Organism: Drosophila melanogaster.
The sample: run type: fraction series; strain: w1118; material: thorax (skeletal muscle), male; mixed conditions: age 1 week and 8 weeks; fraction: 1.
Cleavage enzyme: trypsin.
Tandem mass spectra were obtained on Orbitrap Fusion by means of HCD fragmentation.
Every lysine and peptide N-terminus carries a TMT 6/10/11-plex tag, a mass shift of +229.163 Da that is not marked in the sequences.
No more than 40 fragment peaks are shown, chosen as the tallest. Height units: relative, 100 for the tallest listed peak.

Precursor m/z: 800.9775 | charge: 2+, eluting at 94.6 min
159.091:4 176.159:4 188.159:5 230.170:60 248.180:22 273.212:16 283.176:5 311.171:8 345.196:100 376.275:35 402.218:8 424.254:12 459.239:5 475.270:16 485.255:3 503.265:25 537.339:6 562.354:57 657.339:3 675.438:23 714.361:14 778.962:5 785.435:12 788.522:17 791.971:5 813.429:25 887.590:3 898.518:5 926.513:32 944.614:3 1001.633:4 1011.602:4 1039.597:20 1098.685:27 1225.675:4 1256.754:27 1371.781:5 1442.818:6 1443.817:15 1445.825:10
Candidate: DGTPGGVLIWK
Confidence: 0.99
Error: +0.9 ppm; Matched intensity: 85%
What each peak is:
159.091 4 W immonium
176.159 4 n/a
188.159 5 n/a
230.170 60 tag ion
248.180 22 n/a
273.212 16 n/a
283.176 5 n/a
311.171 8 internal-PGGV
345.196 100 b1
376.275 35 y1
402.218 8 b2
424.254 12 internal-PGGVL
459.239 5 n/a
475.270 16 a3
485.255 3 b3-H2O
503.265 25 b3
537.339 6 internal-PGGVLI
562.354 57 y2
657.339 3 b5
675.438 23 y3
714.361 14 b6
778.962 5 n/a
785.435 12 a7
788.522 17 y4
791.971 5 prec-H2O²⁺
813.429 25 b7
887.590 3 y5
898.518 5 a8
926.513 32 b8
944.614 3 y6
1001.633 4 y7
1011.602 4 a9
1039.597 20 b9
1098.685 27 y8
1225.675 4 b10
1256.754 27 y10
1371.781 5 n/a
1442.818 6 n/a
1443.817 15 n/a
1445.825 10 n/a